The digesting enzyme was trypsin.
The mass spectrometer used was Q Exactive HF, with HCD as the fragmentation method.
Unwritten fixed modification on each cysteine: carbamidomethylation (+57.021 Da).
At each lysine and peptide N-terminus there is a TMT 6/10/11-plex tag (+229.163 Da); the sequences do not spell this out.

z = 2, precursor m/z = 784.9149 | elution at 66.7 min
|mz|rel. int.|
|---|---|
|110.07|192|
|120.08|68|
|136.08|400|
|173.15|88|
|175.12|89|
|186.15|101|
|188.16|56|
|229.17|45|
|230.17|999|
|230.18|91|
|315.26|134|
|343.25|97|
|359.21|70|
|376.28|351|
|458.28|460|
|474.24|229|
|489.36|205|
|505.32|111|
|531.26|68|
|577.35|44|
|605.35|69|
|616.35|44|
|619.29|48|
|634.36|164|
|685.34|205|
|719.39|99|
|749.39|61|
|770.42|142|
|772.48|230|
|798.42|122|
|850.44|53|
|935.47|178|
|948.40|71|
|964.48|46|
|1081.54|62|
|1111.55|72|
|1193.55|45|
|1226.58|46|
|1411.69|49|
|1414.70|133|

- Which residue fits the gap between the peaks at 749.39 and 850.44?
  That is a gap of 101.05, so it matches threonine (T) (residue mass 101.05).

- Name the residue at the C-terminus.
  K = lysine.

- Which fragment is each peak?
  376.28 [y1 +K], 505.32 [y2 +E], 634.36 [y3 +E], 749.39 [y4 +D], 850.44 [y5 +T], 964.48 [y6 +N], 1111.55 [y7 +F], 1226.58 [y8 +D], 343.25 [b1 +L], 458.28 [b2 +D], 605.35 [b3 +F], 719.39 [b4 +N], 935.47 [b6 +TD], 1193.55 [b8 +EE], 616.35 [y3-H2O], 315.26 [a1], 577.35 [a3], 120.08 [imm(F)], 230.17 [tag ion]

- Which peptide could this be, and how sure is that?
  LDFNTDEEK
How sure: 99%

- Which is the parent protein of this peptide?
  Exosome RNA helicase MTR4 (MTREX, P42285), residues 409 to 417.

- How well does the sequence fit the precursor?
  The calculated m/z is 784.9141, so the error is +1.1 ppm.

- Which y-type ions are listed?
  y1, y2, y3, y4, y5, y6, y7 and y8.

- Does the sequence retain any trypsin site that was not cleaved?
  There are none.